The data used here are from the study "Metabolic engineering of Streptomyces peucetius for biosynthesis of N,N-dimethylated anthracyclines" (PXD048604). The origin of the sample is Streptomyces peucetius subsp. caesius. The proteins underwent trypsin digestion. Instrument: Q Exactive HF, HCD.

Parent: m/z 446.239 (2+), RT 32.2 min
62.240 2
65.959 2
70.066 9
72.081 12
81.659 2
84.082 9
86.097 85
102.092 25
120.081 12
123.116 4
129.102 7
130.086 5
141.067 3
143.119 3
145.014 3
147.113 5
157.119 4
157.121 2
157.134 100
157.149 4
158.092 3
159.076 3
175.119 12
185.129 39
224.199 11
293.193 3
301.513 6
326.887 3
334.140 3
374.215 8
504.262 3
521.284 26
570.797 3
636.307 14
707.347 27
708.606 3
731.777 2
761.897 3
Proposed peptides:
* ALADFAQR 99%
Molecular formula: C39H62N12O12 | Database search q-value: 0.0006 | Order not fixed by the main ion series: A1-L2, A6-Q7
Peak labels:
175.119 → y1
374.215 → y3
521.284 → y4
636.307 → y5
707.347 → y6
185.129 → b2
158.092 → y1-NH3
504.262 → y4-NH3
157.134 → a2
334.140 → internal ADF
86.097 → Imm-L/I
120.081 → Imm-F